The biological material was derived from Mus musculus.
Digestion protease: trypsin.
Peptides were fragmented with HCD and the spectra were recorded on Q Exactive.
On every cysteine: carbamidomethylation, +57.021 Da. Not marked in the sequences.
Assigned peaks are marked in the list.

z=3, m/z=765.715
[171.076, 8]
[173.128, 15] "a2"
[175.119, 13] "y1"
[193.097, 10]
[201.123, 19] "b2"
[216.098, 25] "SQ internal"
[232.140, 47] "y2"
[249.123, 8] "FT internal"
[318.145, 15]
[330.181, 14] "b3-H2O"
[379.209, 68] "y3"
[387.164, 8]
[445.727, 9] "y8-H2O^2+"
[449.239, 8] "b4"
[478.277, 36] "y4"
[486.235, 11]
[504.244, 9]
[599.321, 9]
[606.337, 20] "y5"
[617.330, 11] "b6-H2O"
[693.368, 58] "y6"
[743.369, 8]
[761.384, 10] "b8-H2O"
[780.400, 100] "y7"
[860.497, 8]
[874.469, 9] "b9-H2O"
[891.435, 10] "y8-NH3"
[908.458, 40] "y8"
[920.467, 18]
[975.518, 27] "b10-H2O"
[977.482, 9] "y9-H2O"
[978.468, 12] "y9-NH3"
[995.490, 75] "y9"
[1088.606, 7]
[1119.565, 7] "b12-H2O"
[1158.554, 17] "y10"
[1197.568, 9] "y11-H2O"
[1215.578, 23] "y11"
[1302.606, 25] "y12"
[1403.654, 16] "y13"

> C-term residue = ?
The residue is arginine (R).

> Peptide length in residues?
It has 22 residues.

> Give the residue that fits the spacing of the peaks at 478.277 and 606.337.
That is a gap of 128.060, so it matches glutamine (Q) (residue mass 128.059).

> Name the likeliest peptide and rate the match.
LSFTSVGSITSGYSQSSQVFGR, firm, 99%

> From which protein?
Neurofilament light polypeptide (Nefl, P08551), residues 401 to 422.

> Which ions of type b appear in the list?
b2 and b4.